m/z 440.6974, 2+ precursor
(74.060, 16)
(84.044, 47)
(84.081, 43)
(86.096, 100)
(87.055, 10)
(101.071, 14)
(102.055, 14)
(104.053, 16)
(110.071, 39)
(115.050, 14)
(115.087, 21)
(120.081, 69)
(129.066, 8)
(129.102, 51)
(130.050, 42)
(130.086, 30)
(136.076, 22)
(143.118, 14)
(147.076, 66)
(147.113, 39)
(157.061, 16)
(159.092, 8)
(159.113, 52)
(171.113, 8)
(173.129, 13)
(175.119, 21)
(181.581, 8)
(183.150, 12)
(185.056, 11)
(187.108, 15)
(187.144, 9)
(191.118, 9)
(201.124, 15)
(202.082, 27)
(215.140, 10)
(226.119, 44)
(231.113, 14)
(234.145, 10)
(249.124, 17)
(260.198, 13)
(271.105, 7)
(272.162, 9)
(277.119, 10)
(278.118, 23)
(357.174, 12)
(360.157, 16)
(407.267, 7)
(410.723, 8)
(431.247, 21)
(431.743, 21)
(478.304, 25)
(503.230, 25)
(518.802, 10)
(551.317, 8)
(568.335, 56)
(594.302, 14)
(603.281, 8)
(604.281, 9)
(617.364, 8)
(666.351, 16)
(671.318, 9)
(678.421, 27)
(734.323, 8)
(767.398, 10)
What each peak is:
147.076	y1
278.118	y2
503.230	y4
604.281	y5
277.119	b2
603.281	b5
734.323	b6
129.066	y1-H2O
130.050	y1-NH3
360.157	b3-H2O
102.055	a1
249.124	a2
74.060	imm T
84.044	imm E-H2O
101.071	imm Q
104.053	imm M
120.081	imm F
Peptide call: EFTPQMQ
P(correct): 80%
Runners-up: FETPQMQ, probability 5%; none of these, probability 15%
Two adjacent residues could be the other way round.
Precursor neutral mass: 879.380 Da

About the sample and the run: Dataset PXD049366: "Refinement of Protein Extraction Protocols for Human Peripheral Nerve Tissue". Sample: Homo sapiens. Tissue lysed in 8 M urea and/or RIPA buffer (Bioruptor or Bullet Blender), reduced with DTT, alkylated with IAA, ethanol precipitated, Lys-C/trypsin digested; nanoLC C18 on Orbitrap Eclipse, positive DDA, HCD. Recorded for this sample: material: sural nerve tissue, fresh frozen; extract: RIPA buffer then 8 M urea, Bullet Blender; dose: 10000 µg tissue. Proteolysis: trypsin. The instrument in this experiment was Orbitrap Eclipse; ions were fragmented by HCD.